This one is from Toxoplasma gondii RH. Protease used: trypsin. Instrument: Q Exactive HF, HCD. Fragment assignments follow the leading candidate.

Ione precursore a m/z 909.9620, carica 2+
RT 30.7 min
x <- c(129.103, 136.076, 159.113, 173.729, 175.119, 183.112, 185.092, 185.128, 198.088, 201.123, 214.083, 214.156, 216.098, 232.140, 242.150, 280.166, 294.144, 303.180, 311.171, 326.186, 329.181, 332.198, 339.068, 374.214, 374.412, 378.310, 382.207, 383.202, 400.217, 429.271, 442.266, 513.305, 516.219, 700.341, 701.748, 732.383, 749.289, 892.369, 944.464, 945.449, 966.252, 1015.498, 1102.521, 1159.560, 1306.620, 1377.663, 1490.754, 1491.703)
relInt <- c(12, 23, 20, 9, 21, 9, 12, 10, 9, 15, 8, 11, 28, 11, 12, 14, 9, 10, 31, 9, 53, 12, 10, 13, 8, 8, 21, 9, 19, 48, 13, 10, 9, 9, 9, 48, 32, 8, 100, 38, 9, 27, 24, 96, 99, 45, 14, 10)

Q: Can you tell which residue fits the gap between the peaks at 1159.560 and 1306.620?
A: Here the gap is 147.060, a match for phenylalanine (F) with its residue mass of 147.068.

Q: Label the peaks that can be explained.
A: 175.119 (y1 +R) | 232.140 (y2 +G) | 303.180 (y3 +A) | 374.214 (y4 +A) | 732.383 (y8) | 944.464 (y10 +PD) | 1015.498 (y11 +A) | 1102.521 (y12 +S) | 1159.560 (y13 +G) | 1306.620 (y14 +F) | 1377.663 (y15 +A) | 1490.754 (y16 +L) | 201.123 (b2 +LS) | 329.181 (b3 +Q) | 442.266 (b4 +L) | 513.305 (b5 +A) | 183.112 (b2-H2O) | 311.171 (b3-H2O) | 185.128 (internal LA) | 198.088 (internal SQ-H2O) | 214.156 (internal QL-CO) | 216.098 (internal SQ) | 242.150 (internal QL) | 332.198 (internal LAF) | 400.217 (internal SQLA)

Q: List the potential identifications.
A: LSQLAFGSAPDMAGVAAGR
Chance of being right: 0.99
Close rivals: none found

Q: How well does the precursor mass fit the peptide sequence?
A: The error is 0.0 ppm, given a calculated m/z of 909.9620.